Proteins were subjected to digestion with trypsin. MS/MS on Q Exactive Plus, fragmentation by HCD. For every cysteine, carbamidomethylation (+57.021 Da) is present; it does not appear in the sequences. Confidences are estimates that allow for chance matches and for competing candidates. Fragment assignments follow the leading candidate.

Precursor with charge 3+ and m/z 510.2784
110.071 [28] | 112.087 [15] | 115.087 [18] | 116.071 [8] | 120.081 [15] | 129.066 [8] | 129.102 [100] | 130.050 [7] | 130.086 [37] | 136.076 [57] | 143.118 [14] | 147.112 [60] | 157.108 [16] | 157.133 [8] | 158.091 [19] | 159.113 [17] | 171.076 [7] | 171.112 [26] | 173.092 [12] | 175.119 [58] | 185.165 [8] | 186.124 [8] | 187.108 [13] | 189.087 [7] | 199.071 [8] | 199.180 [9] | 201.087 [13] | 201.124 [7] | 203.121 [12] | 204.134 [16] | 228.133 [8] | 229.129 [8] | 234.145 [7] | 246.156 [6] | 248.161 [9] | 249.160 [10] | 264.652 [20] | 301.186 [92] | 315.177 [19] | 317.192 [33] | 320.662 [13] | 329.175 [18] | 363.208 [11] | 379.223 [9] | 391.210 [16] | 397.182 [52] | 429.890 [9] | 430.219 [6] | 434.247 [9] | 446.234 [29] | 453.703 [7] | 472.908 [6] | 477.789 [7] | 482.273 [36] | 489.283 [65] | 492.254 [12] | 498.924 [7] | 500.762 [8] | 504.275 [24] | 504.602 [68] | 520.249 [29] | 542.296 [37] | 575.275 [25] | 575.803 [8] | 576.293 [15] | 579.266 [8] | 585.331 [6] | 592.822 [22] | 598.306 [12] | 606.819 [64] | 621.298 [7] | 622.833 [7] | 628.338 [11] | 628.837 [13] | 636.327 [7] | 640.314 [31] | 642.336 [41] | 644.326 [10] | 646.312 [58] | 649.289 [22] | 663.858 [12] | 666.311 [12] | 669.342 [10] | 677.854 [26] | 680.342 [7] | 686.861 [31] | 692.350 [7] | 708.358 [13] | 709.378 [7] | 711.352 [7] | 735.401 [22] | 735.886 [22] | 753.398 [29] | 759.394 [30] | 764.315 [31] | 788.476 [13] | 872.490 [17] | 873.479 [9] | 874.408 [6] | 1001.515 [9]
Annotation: parent-NH3(3+) at 504.602; b10(2+) at 606.819; y1 at 175.119; y6 at 646.312; b11(2+) at 642.336; b9(2+) at 542.296; y3 at 317.192; b5-NH3 at 640.314; y12(2+) at 686.861; y7 at 759.394; y4 at 446.234; b6-NH3 at 753.398; b12(2+) at 677.854; y5 at 575.275; parent-H2O(3+) at 504.275; b4(2+) at 264.652; y1-NH3 at 158.091; b5(2+) at 329.175; y8 at 872.490; y1-H2O at 157.108; imm R-NH3 at 112.087; b5-NH3(2+) at 320.662; y9-H2O(2+) at 492.254; b10-NH3(2+) at 598.306; b12-NH3(2+) at 669.342; y9 at 1001.515; y2-NH3 at 229.129; y11(2+) at 622.833; y2 at 246.156
Peptide candidates:
1. RQSREIIAEEAAR (confidence 99%)
Theoretical neutral mass: 1527.8118 Da; Error: +1.1 ppm; Intensity explained: 38%; Cleavages seen: 11 of 12; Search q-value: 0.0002; Neutral mass: 1527.813 Da; Stretches of unproven order: S3-R4